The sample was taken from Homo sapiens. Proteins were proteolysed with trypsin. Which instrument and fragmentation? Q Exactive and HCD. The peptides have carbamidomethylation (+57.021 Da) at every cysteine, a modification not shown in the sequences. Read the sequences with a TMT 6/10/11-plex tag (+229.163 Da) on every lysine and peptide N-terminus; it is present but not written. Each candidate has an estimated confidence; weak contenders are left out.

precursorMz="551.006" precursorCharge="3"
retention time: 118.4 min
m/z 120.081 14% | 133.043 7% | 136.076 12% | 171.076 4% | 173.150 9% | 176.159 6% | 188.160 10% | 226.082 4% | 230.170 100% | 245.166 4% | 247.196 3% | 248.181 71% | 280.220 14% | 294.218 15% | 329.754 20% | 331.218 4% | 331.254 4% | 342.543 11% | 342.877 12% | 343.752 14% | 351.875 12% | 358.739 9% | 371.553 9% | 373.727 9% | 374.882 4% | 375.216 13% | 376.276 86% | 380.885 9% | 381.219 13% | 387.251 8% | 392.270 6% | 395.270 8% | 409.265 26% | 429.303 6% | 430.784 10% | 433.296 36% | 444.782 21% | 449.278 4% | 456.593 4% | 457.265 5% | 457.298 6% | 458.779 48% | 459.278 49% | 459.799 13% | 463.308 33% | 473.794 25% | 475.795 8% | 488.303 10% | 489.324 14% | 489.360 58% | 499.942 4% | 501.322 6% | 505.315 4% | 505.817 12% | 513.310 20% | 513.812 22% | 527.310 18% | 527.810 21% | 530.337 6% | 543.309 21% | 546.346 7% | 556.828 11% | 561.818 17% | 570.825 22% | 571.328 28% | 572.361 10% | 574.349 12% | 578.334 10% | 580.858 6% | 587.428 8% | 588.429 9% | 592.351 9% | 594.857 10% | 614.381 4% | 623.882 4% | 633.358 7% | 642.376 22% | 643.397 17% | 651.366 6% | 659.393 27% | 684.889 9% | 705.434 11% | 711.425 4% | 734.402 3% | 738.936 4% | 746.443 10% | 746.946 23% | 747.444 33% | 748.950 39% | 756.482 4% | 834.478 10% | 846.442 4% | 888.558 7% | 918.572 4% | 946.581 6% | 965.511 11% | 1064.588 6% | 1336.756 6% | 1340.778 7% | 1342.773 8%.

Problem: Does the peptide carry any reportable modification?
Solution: No reportable modification.

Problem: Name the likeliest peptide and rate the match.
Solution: KVMELESK (99%)

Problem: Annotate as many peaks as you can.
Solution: y1 +K (376.28), y2 +S (463.31), y3 +E (592.35), y4 +L (705.43), y5 +E (834.48), y6 +M (965.51), y7 +V (1064.59), b1 +K (587.43), b1 2+ (294.22), b2 2+ +V (343.75), b4 +ME (946.58), b4 2+ (473.79), b5 2+ +L (530.34), b6 2+ +E (594.86), whole tag (230.17)